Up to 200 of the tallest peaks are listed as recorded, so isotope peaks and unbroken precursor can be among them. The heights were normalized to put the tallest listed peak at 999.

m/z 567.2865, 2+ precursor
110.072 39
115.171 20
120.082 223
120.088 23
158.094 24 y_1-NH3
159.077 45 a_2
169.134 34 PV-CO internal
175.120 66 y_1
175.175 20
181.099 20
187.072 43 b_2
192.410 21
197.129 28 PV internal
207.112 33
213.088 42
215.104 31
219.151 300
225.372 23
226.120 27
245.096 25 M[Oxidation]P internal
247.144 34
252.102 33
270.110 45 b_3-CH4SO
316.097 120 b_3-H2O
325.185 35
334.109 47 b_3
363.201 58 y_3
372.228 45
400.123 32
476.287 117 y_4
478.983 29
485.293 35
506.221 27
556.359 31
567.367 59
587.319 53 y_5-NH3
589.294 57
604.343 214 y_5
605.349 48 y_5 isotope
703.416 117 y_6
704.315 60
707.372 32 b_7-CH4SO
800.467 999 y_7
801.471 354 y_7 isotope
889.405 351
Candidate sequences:
1. GEM[Oxidation]PVQLTSR | almost certain, 99%
Elemental formula: C46H80N14O17S | Mass error: +3.3 ppm | Bonds covered: 7 of 9 | Protein: Ankyrin repeat domain-containing protein 40 (ANKRD40, Q6AI12) | Residues: 77-86 | Measured neutral mass: 1132.558 Da | Order taken from the database: G1-E2, T8-S9

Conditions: Origin (species): Homo sapiens. Digestion of the proteins employed trypsin. Fragmentation mode: HCD.